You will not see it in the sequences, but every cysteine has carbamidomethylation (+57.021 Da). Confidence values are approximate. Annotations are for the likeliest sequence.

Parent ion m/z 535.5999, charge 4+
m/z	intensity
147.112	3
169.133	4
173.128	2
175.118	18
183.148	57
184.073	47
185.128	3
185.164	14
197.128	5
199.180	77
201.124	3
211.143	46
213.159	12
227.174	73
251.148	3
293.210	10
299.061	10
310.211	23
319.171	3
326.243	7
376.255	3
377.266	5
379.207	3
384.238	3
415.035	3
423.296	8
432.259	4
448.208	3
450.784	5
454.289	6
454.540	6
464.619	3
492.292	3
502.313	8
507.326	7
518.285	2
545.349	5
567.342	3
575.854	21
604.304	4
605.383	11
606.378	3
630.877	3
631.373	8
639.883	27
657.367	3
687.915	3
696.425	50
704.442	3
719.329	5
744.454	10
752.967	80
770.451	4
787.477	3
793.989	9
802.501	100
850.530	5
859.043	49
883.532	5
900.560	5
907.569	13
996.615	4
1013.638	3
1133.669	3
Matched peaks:
175.118 → y1 +R
545.349 → y4 +LTR
787.477 → y6 +LE
900.560 → y7 +L
450.784 → y7++
1013.638 → y8 +L
507.326 → y8++
575.854 → y9++ +H
384.238 → y9+++
639.883 → y10++ +Q
696.425 → y11++ +L
464.619 → y11+++
752.967 → y12++ +L
502.313 → y12+++
802.501 → y13++ +V
859.043 → y14++ +L
907.569 → y15++ +P
605.383 → y15+++
454.289 → y15++++
227.174 → b2 +LL
326.243 → b3 +V
423.296 → b4 +P
657.367 → y5-NH3
770.451 → y6-NH3
883.532 → y7-NH3
996.615 → y8-NH3
1133.669 → y9-NH3
567.342 → y9-NH3++
630.877 → y10-H2O++
631.373 → y10-NH3++
687.915 → y11-NH3++
744.454 → y12-NH3++
793.989 → y13-NH3++
850.530 → y14-NH3++
199.180 → a2
169.133 → internal VP-CO
183.148 → internal PL-CO
185.164 → internal LV-CO
197.128 → internal VP
211.143 → internal PL
213.159 → internal LV
251.148 → internal HL
310.211 → internal LVP
379.207 → internal LQH
492.292 → internal LLQH
454.540 → y15++++ M+1
Best candidate: LLVPLVLLQHLLLELTRR [0.99]
Modified residues: none
Cleavages seen: 13 of 17
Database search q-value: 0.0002
Source protein: Bcl-2-like protein 13 (Bcl2l13, P59017)
Position in protein: 150-167
Neutral mass: 2138.370 Da
Order not shown by the fragments: L13-E14, L15-R17

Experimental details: Material from Mus musculus was analysed. Recorded for this sample: genotype: wild type. enzyme=trypsin. MS instrument: Q Exactive Plus | fragmentation: HCD.